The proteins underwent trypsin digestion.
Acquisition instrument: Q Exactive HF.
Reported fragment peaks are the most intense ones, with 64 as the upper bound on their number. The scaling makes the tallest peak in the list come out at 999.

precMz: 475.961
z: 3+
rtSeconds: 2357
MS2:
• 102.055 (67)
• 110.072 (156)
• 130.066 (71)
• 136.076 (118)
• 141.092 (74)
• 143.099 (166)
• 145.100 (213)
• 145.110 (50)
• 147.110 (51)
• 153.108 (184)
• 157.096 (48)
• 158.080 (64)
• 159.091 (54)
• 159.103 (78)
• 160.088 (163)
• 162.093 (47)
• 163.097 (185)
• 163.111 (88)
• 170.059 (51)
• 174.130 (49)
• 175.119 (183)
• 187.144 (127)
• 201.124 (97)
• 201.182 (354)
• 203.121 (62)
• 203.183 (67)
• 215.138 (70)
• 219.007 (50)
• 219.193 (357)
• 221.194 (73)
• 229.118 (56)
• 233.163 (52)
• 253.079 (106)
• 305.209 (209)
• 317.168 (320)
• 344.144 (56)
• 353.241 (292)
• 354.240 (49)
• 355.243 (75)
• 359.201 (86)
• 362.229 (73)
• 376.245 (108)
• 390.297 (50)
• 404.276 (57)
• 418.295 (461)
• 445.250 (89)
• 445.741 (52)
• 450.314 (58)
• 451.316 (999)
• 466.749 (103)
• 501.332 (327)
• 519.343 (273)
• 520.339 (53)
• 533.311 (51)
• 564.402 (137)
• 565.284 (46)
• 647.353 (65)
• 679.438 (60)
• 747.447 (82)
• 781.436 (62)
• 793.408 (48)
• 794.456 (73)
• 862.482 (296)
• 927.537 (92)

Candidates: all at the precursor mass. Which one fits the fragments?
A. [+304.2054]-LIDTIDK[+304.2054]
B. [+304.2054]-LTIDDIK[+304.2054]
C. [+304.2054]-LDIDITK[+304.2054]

Option B. Matched b and y ions stand at 4 for A, 8 for B and 2 for C.

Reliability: 0.99
Explained peaks: 344.14 = int IDD, 390.30 = a1, 418.30 = b1, 451.32 = y1, 501.33 = b2-H2O, 519.34 = b2, 564.40 = y2, 679.44 = y3, 747.45 = b4, 794.46 = y4, 862.48 = b5